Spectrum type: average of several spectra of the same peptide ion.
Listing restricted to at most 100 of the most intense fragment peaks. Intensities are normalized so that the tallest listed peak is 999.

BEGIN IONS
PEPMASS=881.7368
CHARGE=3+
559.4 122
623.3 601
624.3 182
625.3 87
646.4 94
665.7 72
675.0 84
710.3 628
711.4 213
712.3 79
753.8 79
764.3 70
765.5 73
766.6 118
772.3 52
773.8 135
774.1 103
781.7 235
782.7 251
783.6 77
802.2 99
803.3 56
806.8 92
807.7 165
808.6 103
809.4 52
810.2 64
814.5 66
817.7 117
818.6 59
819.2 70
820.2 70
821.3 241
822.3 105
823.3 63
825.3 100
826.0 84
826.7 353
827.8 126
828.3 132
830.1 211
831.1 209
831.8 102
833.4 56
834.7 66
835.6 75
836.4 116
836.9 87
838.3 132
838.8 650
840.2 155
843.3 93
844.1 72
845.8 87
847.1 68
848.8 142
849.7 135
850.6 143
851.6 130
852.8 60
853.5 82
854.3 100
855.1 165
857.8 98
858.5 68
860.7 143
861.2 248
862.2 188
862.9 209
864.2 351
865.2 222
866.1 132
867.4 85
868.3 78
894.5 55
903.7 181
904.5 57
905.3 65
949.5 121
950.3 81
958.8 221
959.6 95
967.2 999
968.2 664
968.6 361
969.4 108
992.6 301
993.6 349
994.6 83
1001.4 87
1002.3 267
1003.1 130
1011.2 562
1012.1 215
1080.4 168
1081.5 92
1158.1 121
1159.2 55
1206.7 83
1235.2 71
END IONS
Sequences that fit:
1. TARPFGM[Oxidation]QSPGTTSQIEQSPM[Oxidation]M[Oxidation]GR 99%
Explained intensity: 34% | Bond coverage: 10 of 23 | Species: Rattus norvegicus
Annotated peaks: 623.3 -> y5 | 675.0 -> b13 2+ | 710.3 -> y6 | 711.4 -> y6 iso1 | 782.7 -> b15 2+ | 826.7 -> y15 2+ | 838.3 -> y7 | 838.8 -> b16 2+ | 903.7 -> b17 2+ | 967.2 -> y8 or b18 2+ | 992.6 -> b9 | 1011.2 -> b19 2+ | 1080.4 -> y9 | 1081.5 -> y9 iso1 | 1158.1 -> y21 2+ | 1206.7 -> b22 2+ | 1235.2 -> b23 2+

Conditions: The sample was prepared from Rattus norvegicus. Ion dissociation was performed by CID. MS2 resolution: low (0.5 m/z tolerance).